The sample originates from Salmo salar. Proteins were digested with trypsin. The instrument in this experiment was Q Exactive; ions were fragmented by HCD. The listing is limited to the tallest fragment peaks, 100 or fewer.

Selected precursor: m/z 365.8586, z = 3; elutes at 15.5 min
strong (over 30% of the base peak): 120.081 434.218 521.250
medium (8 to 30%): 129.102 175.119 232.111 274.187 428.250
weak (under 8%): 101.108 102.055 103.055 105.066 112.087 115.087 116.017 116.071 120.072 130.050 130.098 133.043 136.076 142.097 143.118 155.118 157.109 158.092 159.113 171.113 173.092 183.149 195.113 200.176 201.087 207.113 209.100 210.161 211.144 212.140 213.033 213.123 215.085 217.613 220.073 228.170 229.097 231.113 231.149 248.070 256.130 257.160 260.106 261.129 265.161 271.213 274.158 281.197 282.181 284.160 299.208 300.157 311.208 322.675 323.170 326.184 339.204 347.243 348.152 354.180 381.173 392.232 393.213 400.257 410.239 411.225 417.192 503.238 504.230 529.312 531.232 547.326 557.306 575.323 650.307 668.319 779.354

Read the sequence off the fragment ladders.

The precursor, m/z 365.8586 with charge state 3+, has neutral mass 1094.554 Da.

Stepping through the y ions from the C-terminus, beginning from water plus a proton (19.018):
y1 175.119: +156.101 = R
y2 274.187: +99.068 = V
y3 434.218: +160.031 = C(+57.02)
y4 521.250: +87.032 = S
y5 668.319: +147.069 = F
Delta mass, final y ion to intact peptide (MH+): 427.24 = a stretch that the mass alone does not identify

b series, read from the N-terminus, beginning at a proton (1.007):
b2 228.170: +227.163 = a gap, perhaps K + V
b3 299.208: +71.038 = A
b4 428.250: +129.042 = E
b5 575.323: +147.073 = F

That gives (227.163 Da)AEFSC[Carbamidomethyl]VR; these steps do not settle the rest.

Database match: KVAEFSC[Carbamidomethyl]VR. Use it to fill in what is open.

227.163 = KV (calculated 227.163)
Whole peptide: calculated 1094.554 Da, measured 1094.554.

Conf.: 99%
Fragment matches:
a_1 101.108
imm E 102.055
imm R-NH3 112.087
imm F 120.081
imm C(cam) 133.043
int VA-CO 143.118
y_1-H2O 157.109
y_1-NH3 158.092
int VA 171.113
int AE-CO 173.092
y_1 175.119
a_2 200.176
int AE 201.087
y_3-NH3²⁺ 209.100
b_2-H2O 210.161
b_2-NH3 211.144
y_3²⁺ 217.613
int SC[Carbamidomethyl]-CO 220.073
b_2 228.170
int C[Carbamidomethyl]V-CO 232.111
int SC[Carbamidomethyl] 248.070
y_2-NH3 257.160
int C[Carbamidomethyl]V 260.106
y_4²⁺ 261.129
a_3 271.213
y_2 274.187
b_3-H2O 281.197
b_3-NH3 282.181
b_3 299.208
int VAE 300.157
b_6-H2O²⁺ 322.675
b_6-NH3²⁺ 323.170
a_4 400.257
b_4-H2O 410.239
b_4-NH3 411.225
y_3-NH3 417.192
b_4 428.250
y_3 434.218
y_4-H2O 503.238
y_4 521.250
a_5 547.326
b_5-H2O 557.306
b_5 575.323
y_5-H2O 650.307
y_5 668.319
y_6-H2O 779.354